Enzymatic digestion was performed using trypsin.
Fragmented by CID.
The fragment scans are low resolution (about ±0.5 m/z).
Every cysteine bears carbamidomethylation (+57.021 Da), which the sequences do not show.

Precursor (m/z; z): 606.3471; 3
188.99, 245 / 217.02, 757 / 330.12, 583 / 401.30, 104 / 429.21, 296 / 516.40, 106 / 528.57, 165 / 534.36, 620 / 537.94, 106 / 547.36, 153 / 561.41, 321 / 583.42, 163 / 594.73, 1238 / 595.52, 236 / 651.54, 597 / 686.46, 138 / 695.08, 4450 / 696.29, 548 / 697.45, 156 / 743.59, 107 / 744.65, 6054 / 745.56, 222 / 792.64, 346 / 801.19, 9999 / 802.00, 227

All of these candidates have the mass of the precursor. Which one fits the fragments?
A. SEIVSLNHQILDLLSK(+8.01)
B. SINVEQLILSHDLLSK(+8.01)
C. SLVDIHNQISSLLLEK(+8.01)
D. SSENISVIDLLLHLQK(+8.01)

SEIVSLNHQILDLLSK(+8.01), listed as A. Looking at matched b and y ions, we get 14 for A, 1 for B, 1 for C and 0 for D.

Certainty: 99%
Ion assignments: 594.73 y10 2+ | 651.54 y11 2+ | 695.08 y12 2+ | 744.65 y13 2+ | 801.19 y14 2+ | 534.36 y14 3+ | 217.02 b2 | 330.12 b3 | 429.21 b4 | 561.41 b10 2+ | 188.99 a2